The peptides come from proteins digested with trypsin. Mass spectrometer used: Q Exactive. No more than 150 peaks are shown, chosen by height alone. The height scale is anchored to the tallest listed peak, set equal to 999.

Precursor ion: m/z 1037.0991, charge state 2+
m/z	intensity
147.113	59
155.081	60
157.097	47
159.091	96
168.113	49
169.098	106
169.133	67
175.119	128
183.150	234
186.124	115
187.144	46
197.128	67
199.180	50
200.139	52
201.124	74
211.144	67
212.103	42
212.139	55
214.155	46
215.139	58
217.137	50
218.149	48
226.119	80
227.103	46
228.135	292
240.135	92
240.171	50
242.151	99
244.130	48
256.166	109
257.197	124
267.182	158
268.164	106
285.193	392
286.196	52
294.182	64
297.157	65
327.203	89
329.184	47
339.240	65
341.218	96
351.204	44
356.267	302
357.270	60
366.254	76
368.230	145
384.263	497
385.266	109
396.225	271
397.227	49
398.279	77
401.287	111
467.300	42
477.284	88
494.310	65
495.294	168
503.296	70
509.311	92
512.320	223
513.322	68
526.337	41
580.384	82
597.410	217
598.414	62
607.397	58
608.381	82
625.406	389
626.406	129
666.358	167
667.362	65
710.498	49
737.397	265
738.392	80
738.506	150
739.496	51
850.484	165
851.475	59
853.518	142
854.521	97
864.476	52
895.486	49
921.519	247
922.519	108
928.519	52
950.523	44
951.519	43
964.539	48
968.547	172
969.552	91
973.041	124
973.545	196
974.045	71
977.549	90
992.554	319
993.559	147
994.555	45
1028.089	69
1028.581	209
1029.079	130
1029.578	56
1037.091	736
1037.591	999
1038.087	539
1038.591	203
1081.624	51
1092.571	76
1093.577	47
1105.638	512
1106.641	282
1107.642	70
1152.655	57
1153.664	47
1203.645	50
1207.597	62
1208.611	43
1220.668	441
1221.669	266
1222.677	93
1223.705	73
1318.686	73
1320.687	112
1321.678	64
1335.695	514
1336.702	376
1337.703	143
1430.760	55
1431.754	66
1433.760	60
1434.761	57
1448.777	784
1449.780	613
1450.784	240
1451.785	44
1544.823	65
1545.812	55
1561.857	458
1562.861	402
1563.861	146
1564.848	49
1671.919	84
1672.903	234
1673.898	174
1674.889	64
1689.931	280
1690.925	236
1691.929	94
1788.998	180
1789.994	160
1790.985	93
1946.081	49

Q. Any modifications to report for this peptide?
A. Negative.

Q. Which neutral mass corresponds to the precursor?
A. It comes to 2072.184 Da, via (m/z − 1.00728) × 2.

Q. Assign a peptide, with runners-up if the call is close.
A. KGVVQILDDLAALAYREAK
Est. probability: 0.90

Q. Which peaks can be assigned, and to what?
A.
147.113  y1
157.097  internal GV
168.113  b2-18
169.098  b2-17
186.124  b2
200.139  y2-18
201.124  y2-17
214.155  internal QI-28
218.149  y2
228.135  internal VQ
242.151  internal QI
256.166  internal GVV
257.197  a3
267.182  b3-18
268.164  b3-17
285.193  b3
286.196  b3+i
327.203  internal VVQ
329.184  y3-18
341.218  internal VQI
356.267  a4
357.270  a4+i
366.254  b4-18
384.263  b4
385.266  b4+i
494.310  b5-18
495.294  b5-17
503.296  y4
512.320  b5
513.322  b5+i
597.410  a6
598.414  a6+i
607.397  b6-18
608.381  b6-17
625.406  b6
626.406  b6+i
666.358  y5
667.362  y5+i
737.397  y6
850.484  y7
853.518  b8
854.521  b8+i
921.519  y8
922.519  y8+i
928.519  b17^2
950.523  b9-18
951.519  b9-18+i
964.539  y18-17^2
968.547  b9
969.552  b9+i
973.041  y18^2
973.545  y18^2+i
974.045  y18^2+2i
992.554  y9
993.559  y9+i
994.555  y9+2i
1028.089  p-18^2
1028.581  p-17^2
1029.079  p-17^2+i
1029.578  p-17^2+2i
1037.091  p^2
1037.591  p^2+i
1038.087  p^2+2i
1038.591  p^2+3i
1081.624  b10
1105.638  y10
1106.641  y10+i
1107.642  y10+2i
1152.655  b11
1153.664  b11+i
1203.645  y11-17
1220.668  y11
1221.669  y11+i
1222.677  y11+2i
1223.705  b12
1335.695  y12
1336.702  y12+i
1337.703  y12+2i
1430.760  y13-18
1431.754  y13-17
1448.777  y13
1449.780  y13+i
1450.784  y13+2i
1451.785  y13+3i
1544.823  y14-17
1561.857  y14
1562.861  y14+i
1563.861  y14+2i
1671.919  y15-18
1672.903  y15-17
1673.898  y15-17+i
1674.889  y15-17+2i
1689.931  y15
1690.925  y15+i
1691.929  y15+2i
1788.998  y16
1789.994  y16+i
1790.985  y16+2i

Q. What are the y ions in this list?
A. y1, y2, y4, y5, y6, y7, y8, y9, y10, y11, y12, y13, y14, y15, y16 and y18.